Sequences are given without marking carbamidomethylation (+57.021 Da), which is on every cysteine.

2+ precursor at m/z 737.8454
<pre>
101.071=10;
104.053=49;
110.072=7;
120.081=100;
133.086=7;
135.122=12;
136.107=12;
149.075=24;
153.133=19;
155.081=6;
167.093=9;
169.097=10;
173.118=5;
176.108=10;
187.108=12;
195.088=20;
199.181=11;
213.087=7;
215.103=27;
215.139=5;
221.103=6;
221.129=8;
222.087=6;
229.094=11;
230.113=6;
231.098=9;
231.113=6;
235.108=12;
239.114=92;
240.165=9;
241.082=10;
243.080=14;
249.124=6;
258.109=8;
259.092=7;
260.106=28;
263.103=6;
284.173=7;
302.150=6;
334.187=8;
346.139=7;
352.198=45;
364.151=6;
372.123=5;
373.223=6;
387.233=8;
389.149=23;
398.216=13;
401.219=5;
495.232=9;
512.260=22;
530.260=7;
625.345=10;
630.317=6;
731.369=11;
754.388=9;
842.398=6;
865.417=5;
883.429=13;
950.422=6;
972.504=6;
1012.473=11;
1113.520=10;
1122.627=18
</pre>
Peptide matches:
* VDFTEEEINNMK(+6) (confidence 99%)
Modified residues: a heavy SILAC label on K12 | Formula: C56[13C]6H97N15O24S | Theoretical neutral mass: 1473.6753 Da | Intensity explained: 39% | Bond coverage: 10 of 11 | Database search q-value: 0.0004 | Residues whose order the peaks leave open: V1-D2
Peak annotations:
ion	m/z
Imm-M	104.053
Imm-F	120.081
y1-H2O	135.122
y1-NH3	136.107
y1	153.133
a2	187.108
b2	215.103
y2	284.173
internal-DFT-H2O	346.139
internal-DFT	364.151
y3	398.216
y4-NH3	495.232
y4	512.260
y5	625.345
y6	754.388
y7-H2O	865.417
y7	883.429
y8	1012.473
y9	1113.520

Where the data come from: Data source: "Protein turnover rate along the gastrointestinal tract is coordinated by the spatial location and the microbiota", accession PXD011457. The origin of the sample is Mus musculus. The digest was prepared with trypsin. The peptide ions were fragmented by HCD.